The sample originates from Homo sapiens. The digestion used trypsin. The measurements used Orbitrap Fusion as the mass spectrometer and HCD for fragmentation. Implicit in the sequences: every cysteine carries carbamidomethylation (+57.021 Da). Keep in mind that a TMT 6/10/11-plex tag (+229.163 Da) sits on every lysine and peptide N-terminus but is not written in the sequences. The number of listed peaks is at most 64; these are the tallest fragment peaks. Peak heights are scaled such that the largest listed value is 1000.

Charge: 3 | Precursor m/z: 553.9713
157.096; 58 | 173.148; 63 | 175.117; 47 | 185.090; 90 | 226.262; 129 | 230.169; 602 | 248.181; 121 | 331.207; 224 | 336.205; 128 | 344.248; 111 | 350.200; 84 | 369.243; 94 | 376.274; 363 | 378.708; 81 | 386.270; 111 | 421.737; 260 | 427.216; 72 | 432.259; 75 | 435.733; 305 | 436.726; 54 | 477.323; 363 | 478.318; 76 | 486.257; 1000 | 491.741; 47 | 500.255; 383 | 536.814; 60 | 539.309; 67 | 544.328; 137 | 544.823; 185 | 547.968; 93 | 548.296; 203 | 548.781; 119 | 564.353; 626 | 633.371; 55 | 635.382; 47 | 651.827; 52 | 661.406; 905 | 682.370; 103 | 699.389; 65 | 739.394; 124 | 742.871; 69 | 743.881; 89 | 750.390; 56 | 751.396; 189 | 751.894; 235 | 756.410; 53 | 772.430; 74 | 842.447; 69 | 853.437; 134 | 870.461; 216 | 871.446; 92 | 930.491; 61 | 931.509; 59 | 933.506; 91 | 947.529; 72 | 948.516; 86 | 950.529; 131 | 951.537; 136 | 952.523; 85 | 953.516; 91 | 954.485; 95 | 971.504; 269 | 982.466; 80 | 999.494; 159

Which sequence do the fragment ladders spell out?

With a charge of 3+, the precursor at m/z 553.9713 amounts to 1658.892 Da as a neutral molecule.

y ions: C-terminus first, starting mass water plus a proton (19.018):
y1 376.274: +357.256 = K(+229.16)
y2 477.323: +101.049 = T
y3 564.353: +87.030 = S
y4 661.406: +97.053 = P
Mass difference, last y ion to MH+: 998.49 = a gap, left open

For the b series, read from the N-terminus and start from a proton (1.007):
b1 386.270: +385.263 = R with the terminal +229.16
b? 699.389: +313.119 = a gap, left open
b? 756.410: +57.021 = G
b? 870.461: +114.051 = N
b? 999.494: +129.033 = E

Sequence with mass gaps: R[gap 313.119]GNEPSTK.

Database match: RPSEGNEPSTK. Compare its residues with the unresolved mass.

The gap of 313.119 is PSE, calculated 313.127.
Peptide mass: 1658.899 Da (calculated).

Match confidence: 0.99
Annotated peaks:
376.274: y1
477.323: y2
564.353: y3
661.406: y4
331.207: y4++
386.270: b1
699.389: b4
350.200: b4++
756.410: b5
378.708: b5++
870.461: b6
435.733: b6++
999.494: b7
500.255: b7++
548.781: b8++
772.430: y5-H2O
682.370: b4-NH3
739.394: b5-NH3
853.437: b6-NH3
427.216: b6-NH3++
982.466: b7-NH3
491.741: b7-NH3++
971.504: a7
547.968: p-H2O+++
548.296: p-NH3+++
157.096: int PS-CO
185.090: int PS
230.169: whole tag